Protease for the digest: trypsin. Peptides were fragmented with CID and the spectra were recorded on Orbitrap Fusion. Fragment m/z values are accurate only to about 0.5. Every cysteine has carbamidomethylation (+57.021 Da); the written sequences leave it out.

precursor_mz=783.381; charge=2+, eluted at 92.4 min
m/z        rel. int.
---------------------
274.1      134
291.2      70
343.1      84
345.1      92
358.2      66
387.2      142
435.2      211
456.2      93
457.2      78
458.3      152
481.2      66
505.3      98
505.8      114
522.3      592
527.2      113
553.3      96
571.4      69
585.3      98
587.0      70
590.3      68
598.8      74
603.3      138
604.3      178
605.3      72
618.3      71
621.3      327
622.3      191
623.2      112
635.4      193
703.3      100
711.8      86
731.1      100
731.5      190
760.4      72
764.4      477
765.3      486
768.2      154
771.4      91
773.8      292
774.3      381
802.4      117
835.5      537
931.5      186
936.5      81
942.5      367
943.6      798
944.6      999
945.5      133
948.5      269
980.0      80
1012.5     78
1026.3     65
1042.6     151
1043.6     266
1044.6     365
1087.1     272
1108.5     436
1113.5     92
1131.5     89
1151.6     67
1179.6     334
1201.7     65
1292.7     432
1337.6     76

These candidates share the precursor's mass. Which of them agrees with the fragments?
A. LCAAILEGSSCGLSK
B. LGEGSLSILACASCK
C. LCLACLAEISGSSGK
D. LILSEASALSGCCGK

Option C: LCLACLAEISGSSGK.

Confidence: 99%
Ion assignments:
y6: 522.3
y9: 835.5
y8: 764.4
y11: 1108.5
y13: 1292.7
parent-18(2+): 774.3
b9: 1044.6
y12: 1179.6
y10: 948.5
y5: 435.2
y7: 635.4
b6: 731.5
b8: 931.5
b4: 458.3
b3: 387.2
b2: 274.1
b7: 802.4
y6-17: 505.3
b10-18: 1113.5
b10: 1131.5
y3: 291.2